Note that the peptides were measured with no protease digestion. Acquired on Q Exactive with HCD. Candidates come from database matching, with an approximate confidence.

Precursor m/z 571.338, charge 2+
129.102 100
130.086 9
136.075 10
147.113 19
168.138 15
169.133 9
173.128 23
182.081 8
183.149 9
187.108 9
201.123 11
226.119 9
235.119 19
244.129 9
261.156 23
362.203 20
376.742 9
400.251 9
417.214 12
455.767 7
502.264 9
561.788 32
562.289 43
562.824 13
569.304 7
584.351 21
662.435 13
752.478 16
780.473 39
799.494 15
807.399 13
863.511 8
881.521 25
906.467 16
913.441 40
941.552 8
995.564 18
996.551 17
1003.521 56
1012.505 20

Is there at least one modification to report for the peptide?
No, nothing to report.

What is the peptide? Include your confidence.
SILRNPVTNK, confident

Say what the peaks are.
129.102 y1-H2O, 780.473 b7, 881.521 b8, 173.128 a2, 261.156 y2, 584.351 b5, 362.203 y3, 147.113 y1, 995.564 b9, 752.478 a7, 562.824 prec-NH3 2+, 201.123 b2, 130.086 y1-NH3, 244.129 y2-NH3, 863.511 b8-H2O, 941.552 y8